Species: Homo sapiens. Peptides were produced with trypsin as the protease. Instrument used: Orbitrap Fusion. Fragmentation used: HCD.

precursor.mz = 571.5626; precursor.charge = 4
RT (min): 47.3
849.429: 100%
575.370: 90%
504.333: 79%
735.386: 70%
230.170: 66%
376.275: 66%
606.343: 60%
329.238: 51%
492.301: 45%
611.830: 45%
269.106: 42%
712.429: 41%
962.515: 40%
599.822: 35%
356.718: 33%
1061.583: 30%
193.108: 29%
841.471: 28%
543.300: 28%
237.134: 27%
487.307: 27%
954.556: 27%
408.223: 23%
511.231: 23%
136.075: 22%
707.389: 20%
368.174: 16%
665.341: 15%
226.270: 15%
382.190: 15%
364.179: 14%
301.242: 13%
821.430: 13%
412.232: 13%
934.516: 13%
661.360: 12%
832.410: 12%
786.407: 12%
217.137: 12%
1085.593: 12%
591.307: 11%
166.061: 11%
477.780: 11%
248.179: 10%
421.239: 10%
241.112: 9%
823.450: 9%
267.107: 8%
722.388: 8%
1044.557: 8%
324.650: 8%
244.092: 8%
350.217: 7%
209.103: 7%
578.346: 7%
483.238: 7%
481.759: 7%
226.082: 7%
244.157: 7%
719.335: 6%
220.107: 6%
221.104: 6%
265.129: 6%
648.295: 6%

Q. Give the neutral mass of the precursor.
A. From (m/z − 1.00728) × 4 we get 2282.221 Da.

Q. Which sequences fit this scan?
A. (+229.16)-VYNENLVHMIEHAQK(+229.16) (secure)

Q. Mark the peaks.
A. y1 (376.275); y2 (504.333); y3 (575.370); y4 (712.429); y4 2+ (356.718); y5 (841.471); y5 2+ (421.239); y6 (954.556); y6 2+ (477.780); y7 (1085.593); y7 2+ (543.300); y8 2+ (611.830); y8 3+ (408.223); y9 2+ (661.360); b1 (329.238); b2 (492.301); b3 (606.343); b4 (735.386); b5 (849.429); b6 (962.515); b7 (1061.583); b8 2+ (599.822); b9 2+ (665.341); b11 2+ (786.407); y2-NH3 (487.307); y2-NH3 2+ (244.157); y5-H2O 2+ (412.232); b5-NH3 (832.410); b7-NH3 (1044.557); b8-NH3 2+ (591.307); a1 (301.242); a3 (578.346); a4 (707.389); a5 (821.430); a6 (934.516); internal HA (209.103); internal NE-H2O (226.082); internal VH (237.134); internal HM-CO (241.112); internal NE (244.092); internal EH (267.107); internal HM (269.106); internal LVH (350.217); internal VHM (368.174); internal HMI (382.190); internal HMIE (511.231); imm Y (136.075); tag ion (230.170)

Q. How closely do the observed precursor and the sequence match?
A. Theory gives m/z 571.5635; the error is then -1.5 ppm.

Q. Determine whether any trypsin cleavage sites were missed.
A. No missed cleavages.

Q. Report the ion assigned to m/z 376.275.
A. You are looking at y1 at m/z 376.275, which corresponds to the last residue (K), charge 1+.

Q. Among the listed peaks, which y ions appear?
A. y1, y2, y3, y4, y5, y6, y7, y8 and y9.